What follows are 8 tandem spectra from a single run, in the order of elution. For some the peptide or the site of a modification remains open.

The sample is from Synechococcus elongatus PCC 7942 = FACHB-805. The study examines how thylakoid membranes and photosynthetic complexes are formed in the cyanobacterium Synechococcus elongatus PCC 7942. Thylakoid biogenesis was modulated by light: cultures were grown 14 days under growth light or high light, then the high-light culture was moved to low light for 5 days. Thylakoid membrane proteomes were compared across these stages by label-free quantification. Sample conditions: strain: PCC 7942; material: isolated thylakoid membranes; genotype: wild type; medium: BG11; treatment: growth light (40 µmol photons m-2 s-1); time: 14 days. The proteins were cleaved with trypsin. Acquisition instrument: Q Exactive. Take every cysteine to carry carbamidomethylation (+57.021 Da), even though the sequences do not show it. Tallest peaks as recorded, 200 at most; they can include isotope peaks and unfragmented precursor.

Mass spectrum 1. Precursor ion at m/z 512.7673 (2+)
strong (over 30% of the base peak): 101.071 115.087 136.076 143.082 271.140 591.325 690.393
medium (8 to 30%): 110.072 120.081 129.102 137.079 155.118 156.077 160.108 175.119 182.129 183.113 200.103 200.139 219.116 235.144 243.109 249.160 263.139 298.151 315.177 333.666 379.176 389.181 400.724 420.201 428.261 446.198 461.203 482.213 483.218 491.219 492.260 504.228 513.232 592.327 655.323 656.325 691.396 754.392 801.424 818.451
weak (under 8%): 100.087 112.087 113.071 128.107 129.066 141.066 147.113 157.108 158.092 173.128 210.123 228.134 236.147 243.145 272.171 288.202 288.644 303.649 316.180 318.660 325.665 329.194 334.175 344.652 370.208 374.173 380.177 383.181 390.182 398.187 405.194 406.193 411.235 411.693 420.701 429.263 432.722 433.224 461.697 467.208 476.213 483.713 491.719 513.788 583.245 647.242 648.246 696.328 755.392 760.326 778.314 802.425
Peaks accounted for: 101.071 is imm. Q; 112.087 is imm. R-NH3; 115.087 is a2+; 136.076 is imm. Y; 137.079 is imm. Y iso1; 143.082 is b2+; 157.108 is y1-H2O+; 158.092 is y1-NH3+; 175.119 is y1+; 243.145 is a3+; 271.140 is b3+; 315.177 is y3-CH4SO+; 316.180 is y3-CH4SO+ iso1; 334.175 is int(YIG); 370.208 is b4+; 379.176 is y3+; 380.177 is y3+ iso1; 428.261 is y4-CH4SO+; 429.263 is y4-CH4SO+ iso1; 492.260 is y4+; 591.325 is y5-CH4SO+; 592.327 is y5-CH4SO+ iso1; 655.323 is y5+; 656.325 is y5+ iso1; 690.393 is y6-CH4SO+; 691.396 is y6-CH4SO+ iso1; 754.392 is y6+; 755.392 is y6+ iso1; 818.451 is y7-CH4SO+
Ranked matches: {"AAQVYIGM(+15.99)R": "99%"}
Chemical formula: C44H73N13O13S
Matched intensity: 57%

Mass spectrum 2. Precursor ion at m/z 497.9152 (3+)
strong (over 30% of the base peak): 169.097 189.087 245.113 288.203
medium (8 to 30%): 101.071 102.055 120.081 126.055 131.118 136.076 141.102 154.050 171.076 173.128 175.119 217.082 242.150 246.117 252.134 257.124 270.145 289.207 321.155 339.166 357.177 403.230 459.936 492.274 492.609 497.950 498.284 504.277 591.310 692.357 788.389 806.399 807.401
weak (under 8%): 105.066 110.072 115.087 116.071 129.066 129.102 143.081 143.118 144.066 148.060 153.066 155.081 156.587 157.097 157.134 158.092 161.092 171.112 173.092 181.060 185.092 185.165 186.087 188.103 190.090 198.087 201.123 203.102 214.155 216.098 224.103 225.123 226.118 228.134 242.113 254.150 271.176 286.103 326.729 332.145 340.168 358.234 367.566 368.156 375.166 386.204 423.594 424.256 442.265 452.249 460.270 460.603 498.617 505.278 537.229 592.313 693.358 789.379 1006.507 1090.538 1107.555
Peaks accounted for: 102.055 is imm. E; 158.092 is y1-NH3+; 175.119 is y1+; 189.087 is a2+; 190.090 is a2+ iso1; 217.082 is b2+; 252.134 is int(PAT-H2O); 270.145 is int(PAT); 271.176 is y2-NH3+; 288.203 is y2+; 289.207 is y2+ iso1; 357.177 is int(PATS); 386.204 is y3-NH3+; 403.230 is y3+; 504.277 is y4+; 505.278 is y4+ iso1; 591.310 is y5+; 592.313 is y5+ iso1; 692.357 is y6+; 693.358 is y6+ iso1; 788.389 is y7-H2O+; 789.379 is y7-NH3+; 806.399 is y7+; 807.401 is y7+ iso1; 1006.507 is y9+; 1090.538 is y10-NH3+; 1107.555 is y10+
Ranked matches: {"SEPATSINTSTDLR": "99%"}
Chemical formula: C60H102N18O26
Matched intensity: 40%

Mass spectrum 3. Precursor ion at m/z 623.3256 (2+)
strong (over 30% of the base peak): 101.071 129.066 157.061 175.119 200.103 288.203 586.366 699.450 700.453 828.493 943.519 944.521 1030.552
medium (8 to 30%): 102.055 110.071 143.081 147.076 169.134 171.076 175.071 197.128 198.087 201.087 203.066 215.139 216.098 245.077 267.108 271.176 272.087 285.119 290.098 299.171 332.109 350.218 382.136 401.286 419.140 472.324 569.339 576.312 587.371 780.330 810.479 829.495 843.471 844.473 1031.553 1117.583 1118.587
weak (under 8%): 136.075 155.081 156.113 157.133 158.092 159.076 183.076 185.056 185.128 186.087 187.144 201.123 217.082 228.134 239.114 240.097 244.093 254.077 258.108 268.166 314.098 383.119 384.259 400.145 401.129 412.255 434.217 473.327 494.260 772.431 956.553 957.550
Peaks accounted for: 101.071 is a2+; 102.055 is imm. E; 129.066 is b2+; 147.076 is int(SS-CO); 157.061 is int(SS-H2O); 157.133 is int(AI-CO); 158.092 is y1-NH3+; 159.076 is int(AS); 175.071 is int(SS); 175.119 is y1+; 185.056 is int(SD-H2O); 185.128 is int(AI); 186.087 is int(NA); 198.087 is b3-H2O+; 203.066 is int(SD); 216.098 is b3+; 217.082 is int(DE-CO); 228.134 is int(IN); 245.077 is int(DE); 271.176 is y2-NH3+; 272.087 is int(SSD-H2O); 285.119 is b4-H2O+; 288.203 is y2+; 290.098 is int(SSD); 299.171 is int(INA); 314.098 is int(SDE-H2O); 332.109 is int(SDE); 384.259 is y3-NH3+; 400.145 is b5-H2O+; 401.286 is y3+; 412.255 is int(INAI); 419.140 is int(SSDE); 472.324 is y4+; 473.327 is y4+ iso1; 569.339 is y5-NH3+; 586.366 is y5+; 587.371 is y5+ iso1; 699.450 is y6+; 700.453 is y6+ iso1; 810.479 is y7-H2O+; 828.493 is y7+; 829.495 is y7+ iso1; 943.519 is y8+; 944.521 is y8+ iso1; 1030.552 is y9+; 1031.553 is y9+ iso1; 1117.583 is y10+; 1118.587 is y10+ iso1
Ranked matches: {"GASSDEINAIIR": "99%"}
Chemical formula: C51H88N16O20
Matched intensity: 78%

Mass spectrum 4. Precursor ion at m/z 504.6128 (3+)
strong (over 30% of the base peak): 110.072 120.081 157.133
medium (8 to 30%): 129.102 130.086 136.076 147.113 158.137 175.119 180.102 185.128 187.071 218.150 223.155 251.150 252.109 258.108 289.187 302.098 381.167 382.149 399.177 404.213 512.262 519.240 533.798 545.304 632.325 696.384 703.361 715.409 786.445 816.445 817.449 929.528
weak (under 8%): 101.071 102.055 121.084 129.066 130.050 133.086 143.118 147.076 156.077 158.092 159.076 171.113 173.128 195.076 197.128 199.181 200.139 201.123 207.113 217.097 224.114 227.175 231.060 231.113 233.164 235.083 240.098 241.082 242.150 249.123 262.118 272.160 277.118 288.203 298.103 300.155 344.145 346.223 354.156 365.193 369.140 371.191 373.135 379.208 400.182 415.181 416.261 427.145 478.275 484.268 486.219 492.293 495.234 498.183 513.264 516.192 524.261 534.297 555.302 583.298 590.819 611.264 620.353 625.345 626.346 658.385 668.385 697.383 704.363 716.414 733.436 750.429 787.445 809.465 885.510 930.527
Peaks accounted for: 110.072 is imm. H; 120.081 is imm. F; 121.084 is imm. F iso1; 129.102 is y1-H2O+; 130.086 is y1-NH3+; 147.113 is y1+; 157.133 is a2+; 158.137 is a2+ iso1; 159.076 is int(DA-CO); 185.128 is b2+; 187.071 is int(DA); 199.181 is int(LI-CO); 200.139 is y2-H2O+; 201.123 is y2-NH3+; 218.150 is y2+; 223.155 is int(HL-CO); 224.114 is int(NH-CO); 227.175 is int(LI); 231.060 is int(DD); 251.150 is int(HL); 252.109 is int(NH); 258.108 is int(DAA); 262.118 is int(FN); 272.160 is y3-NH3+; 289.187 is y3+; 300.155 is int(ALD); 302.098 is int(DDA); 344.145 is int(LDD); 365.193 is int(NHL); 373.135 is int(DDAA); 399.177 is int(FNH); 400.182 is int(FNH) iso1; 404.213 is y4+; 415.181 is int(ALDD); 478.275 is int(NHLI); 512.262 is int(LFNH); 513.264 is int(LFNH) iso1; 519.240 is y5+; 533.798 is y10++; 534.297 is y10++ iso1; 555.302 is a5+; 583.298 is b5+; 590.819 is y11++; 632.325 is y6+; 668.385 is a6+; 696.384 is b6+; 697.383 is b6+ iso1; 703.361 is y7+; 704.363 is y7+ iso1; 809.465 is b7+; 816.445 is y8+; 817.449 is y8+ iso1; 929.528 is y9+; 930.527 is y9+ iso1
Ranked matches: {"ALFNHLIALDDAAK": "99%"}
Chemical formula: C69H110N18O20
Matched intensity: 65%

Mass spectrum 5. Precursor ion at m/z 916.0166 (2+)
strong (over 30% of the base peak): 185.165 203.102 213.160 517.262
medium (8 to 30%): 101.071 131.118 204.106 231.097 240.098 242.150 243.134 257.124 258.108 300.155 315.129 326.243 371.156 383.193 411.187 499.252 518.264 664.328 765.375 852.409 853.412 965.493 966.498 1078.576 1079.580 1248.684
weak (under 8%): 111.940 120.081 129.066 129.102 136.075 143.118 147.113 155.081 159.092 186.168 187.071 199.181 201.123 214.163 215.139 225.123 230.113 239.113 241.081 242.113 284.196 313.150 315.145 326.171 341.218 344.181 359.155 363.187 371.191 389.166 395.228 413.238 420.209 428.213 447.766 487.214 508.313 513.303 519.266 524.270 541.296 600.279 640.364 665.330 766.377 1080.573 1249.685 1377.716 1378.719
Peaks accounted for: 101.071 is imm. Q; 120.081 is imm. F; 129.102 is y1-H2O+; 147.113 is y1+; 155.081 is int(PG); 185.165 is a2+; 186.168 is a2+ iso1; 187.071 is int(EG); 201.123 is int(LS); 213.160 is b2+; 214.163 is b2+ iso1; 230.113 is int(QE-CO); 240.098 is int(QE-H2O); 242.113 is int(PGS); 242.150 is int(LQ); 258.108 is int(QE); 284.196 is int(GIL); 300.155 is int(EGI); 315.129 is int(QEG); 326.243 is b3+; 341.218 is int(VLQ); 363.187 is y3+; 371.156 is int(PGSE); 371.191 is int(LQE); 413.238 is int(EGIL); 420.209 is y4+; 428.213 is int(LQEG); 499.252 is y5-H2O+; 517.262 is y5+; 518.264 is y5+ iso1; 519.266 is y5+ iso2; 640.364 is b6+; 664.328 is y6+; 665.330 is y6+ iso1; 765.375 is y7+; 766.377 is y7+ iso1; 852.409 is y8+; 853.412 is y8+ iso1; 965.493 is y9+; 966.498 is y9+ iso1; 1078.576 is y10+; 1079.580 is y10+ iso1; 1248.684 is y12+; 1249.685 is y12+ iso1; 1377.716 is y13+; 1378.719 is y13+ iso1
Ranked matches: {"LVLQEGILLSTFPGSEK": "99%"}
Chemical formula: C84H139N19O26
Matched intensity: 70%

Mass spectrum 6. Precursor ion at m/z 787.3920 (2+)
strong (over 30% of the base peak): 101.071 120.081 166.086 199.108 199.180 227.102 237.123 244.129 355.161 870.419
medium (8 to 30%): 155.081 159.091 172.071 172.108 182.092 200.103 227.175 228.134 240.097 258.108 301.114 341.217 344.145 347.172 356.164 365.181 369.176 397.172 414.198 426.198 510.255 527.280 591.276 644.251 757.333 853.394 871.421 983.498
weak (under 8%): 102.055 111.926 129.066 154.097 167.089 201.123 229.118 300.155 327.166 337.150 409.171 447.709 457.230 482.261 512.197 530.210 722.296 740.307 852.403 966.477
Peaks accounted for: 101.071 is imm. Q; 102.055 is imm. E; 120.081 is imm. F; 166.086 is y1+; 167.089 is y1+ iso1; 199.180 is a2+; 227.175 is b2+; 237.123 is y2+; 300.155 is int(GEL); 301.114 is int(NGE); 337.150 is int(PEQ-H2O); 341.217 is b3+; 344.145 is int(LDD); 347.172 is y3-H2O+; 355.161 is int(PEQ); 356.164 is int(PEQ) iso1; 365.181 is y3+; 414.198 is int(LNGE); 426.198 is int(PEQA); 457.230 is int(LDDL); 510.255 is b5-NH3+; 527.280 is b5+; 591.276 is y5+; 852.403 is b8-H2O+; 853.394 is b8-NH3+; 870.419 is b8+; 871.421 is b8+ iso1; 966.477 is b9-NH3+; 983.498 is b9+
Ranked matches: {"ILNGELDDLPEQAF": "99%"}
Chemical formula: C70H108N16O25
Matched intensity: 64%

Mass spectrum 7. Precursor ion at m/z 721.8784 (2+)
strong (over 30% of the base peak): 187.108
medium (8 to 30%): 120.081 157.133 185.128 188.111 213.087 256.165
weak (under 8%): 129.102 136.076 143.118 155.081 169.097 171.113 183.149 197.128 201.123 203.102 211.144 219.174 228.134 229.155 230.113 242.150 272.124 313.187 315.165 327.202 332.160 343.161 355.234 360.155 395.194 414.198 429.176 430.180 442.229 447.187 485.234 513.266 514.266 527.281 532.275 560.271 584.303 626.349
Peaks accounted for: 120.081 is imm. F; 143.118 is int(AV-CO); 157.133 is a2+; 169.097 is y2-H2O+; 171.113 is int(AV); 183.149 is int(LP-CO); 185.128 is b2+; 187.108 is y2+; 188.111 is y2+ iso1; 201.123 is int(SL); 211.144 is int(LP); 213.087 is int(PD); 228.134 is int(AVG); 256.165 is b3+; 272.124 is int(VGD); 343.161 is int(AVGD); 355.234 is b4+; 360.155 is int(PDF); 447.187 is int(PDFS); 527.281 is b6+; 560.271 is int(PDFSL); 626.349 is b7+
Ranked matches: {"AIAVGDVAPDFSLPA": "60%", "something unlisted": "40%"}

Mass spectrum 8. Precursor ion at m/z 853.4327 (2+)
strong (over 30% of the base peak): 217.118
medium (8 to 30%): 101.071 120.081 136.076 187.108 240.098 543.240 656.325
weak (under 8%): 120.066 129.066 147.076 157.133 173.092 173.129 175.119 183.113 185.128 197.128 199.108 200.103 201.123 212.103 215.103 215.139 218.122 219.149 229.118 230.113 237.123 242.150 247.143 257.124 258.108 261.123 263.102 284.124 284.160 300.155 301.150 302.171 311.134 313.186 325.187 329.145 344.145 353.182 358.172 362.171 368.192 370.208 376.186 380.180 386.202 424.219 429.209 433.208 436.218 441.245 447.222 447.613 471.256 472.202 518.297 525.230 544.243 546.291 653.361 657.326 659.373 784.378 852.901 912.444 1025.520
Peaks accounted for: 101.071 is imm. Q; 120.066 is y1+; 136.076 is imm. Y; 157.133 is int(AI-CO); 173.129 is int(TV-CO); 183.113 is int(TV-H2O); 185.128 is int(AI); 187.108 is a2+; 197.128 is int(LT-H2O); 199.108 is y2-H2O+; 200.103 is int(QA); 201.123 is int(TV); 215.103 is b2+; 215.139 is int(LT); 217.118 is y2+; 218.122 is y2+ iso1; 229.118 is int(VE); 230.113 is int(EQ-CO); 240.098 is int(EQ-H2O); 242.150 is int(IQ); 257.124 is int(QQ); 258.108 is int(EQ); 261.123 is int(YP); 284.160 is int(TVT-H2O); 302.171 is int(TVT); 311.134 is int(EQA-H2O); 313.186 is int(QAI); 329.145 is int(EQA); 344.145 is b3+; 362.171 is y3-H2O+; 370.208 is int(IQQ); 380.180 is y3+; 441.245 is int(QAIQ); 471.256 is int(QQLT); 472.202 is b4+; 525.230 is b5-H2O+; 543.240 is b5+; 544.243 is b5+ iso1; 656.325 is b6+; 657.326 is b6+ iso1; 784.378 is b7+; 912.444 is b8+; 1025.520 is b9+
Ranked matches: {"DVEQAIQQLTVTYPT": "99%"}
Chemical formula: C75H120N18O27
Matched intensity: 75%